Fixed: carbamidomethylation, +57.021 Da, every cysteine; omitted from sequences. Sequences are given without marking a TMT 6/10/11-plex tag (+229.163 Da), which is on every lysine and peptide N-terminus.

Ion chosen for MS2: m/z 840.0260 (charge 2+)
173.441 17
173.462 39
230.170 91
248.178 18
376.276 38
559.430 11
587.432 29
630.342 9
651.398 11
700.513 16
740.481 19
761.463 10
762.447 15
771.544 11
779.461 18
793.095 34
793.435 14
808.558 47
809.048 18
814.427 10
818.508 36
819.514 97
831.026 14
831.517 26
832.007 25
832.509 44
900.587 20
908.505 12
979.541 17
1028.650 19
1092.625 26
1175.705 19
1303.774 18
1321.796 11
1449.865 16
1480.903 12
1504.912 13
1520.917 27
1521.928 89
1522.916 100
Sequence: KLAEQFQK
Confidence: 99%
Mods: only the fixed ones; Chemical formula: C69[13C]12H134N15[15N]3O19; Precursor mass error: -0.7 ppm; Backbone bonds with an ion: 7 of 7
Labelled peaks: intact tag = 230.17, y1 = 376.28, a1 = 559.43, b1 = 587.43, y3 = 651.40, b2 = 700.51, b3 = 771.54, y4 = 779.46, precursor-H2O++ = 831.03, precursor-NH3++ = 831.52, b4 = 900.59, y5 = 908.51, y6 = 979.54, b5 = 1028.65, y7 = 1092.63, b6 = 1175.71, b7 = 1303.77

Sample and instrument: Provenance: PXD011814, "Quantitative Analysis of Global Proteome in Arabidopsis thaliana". Sample species: Arabidopsis thaliana. Quantitative proteomics of Arabidopsis thaliana seedlings comparing the gr1 mutant with wild type. Samples were TMT 6-plex labelled, pooled and fractionated by high pH reverse-phase HPLC, so each run is one fraction of the mixed sample. Recorded for this sample: material: seedling. Cleaved with trypsin. How were the spectra acquired? On Q Exactive, using HCD.